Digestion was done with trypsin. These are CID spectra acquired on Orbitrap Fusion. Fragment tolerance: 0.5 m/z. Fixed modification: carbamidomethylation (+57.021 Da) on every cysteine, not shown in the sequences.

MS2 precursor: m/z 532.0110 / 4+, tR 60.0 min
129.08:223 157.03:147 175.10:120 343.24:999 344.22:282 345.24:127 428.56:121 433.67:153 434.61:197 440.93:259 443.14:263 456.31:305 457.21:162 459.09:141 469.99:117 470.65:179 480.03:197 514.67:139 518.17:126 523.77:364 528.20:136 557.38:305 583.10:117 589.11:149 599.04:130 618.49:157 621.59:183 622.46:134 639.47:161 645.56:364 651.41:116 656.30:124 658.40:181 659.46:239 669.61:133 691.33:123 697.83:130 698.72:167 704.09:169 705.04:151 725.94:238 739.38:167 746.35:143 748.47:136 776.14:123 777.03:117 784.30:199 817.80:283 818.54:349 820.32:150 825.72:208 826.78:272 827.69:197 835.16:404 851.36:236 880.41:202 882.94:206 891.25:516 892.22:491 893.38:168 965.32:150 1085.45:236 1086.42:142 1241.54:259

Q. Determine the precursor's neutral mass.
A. The calculation (m/z − 1.00728) × 4 returns 2124.015 Da.

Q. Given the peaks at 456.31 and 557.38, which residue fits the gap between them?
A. For a gap of 101.07, the match is threonine (T), with residue mass 101.05.

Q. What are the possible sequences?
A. GVSTLCEEHVEPETTLPAR
Posterior probability: 99%

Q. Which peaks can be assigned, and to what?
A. 175.10 y_1 | 343.24 y_3 | 456.31 y_4 | 557.38 y_5 | 658.40 y_6 | 891.25 y_15++ | 157.03 b_2 | 618.49 b_6 | 1241.54 b_11 | 621.59 b_11++ | 129.08 a_2

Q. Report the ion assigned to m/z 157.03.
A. The ion at m/z 157.03 is b_2, corresponding to the first 2 residues (GV), charge 1+.

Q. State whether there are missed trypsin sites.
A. Zero.

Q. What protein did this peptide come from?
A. Lysine-rich nucleolar protein 1 (KNOP1, Q1ED39), residues 73 to 91.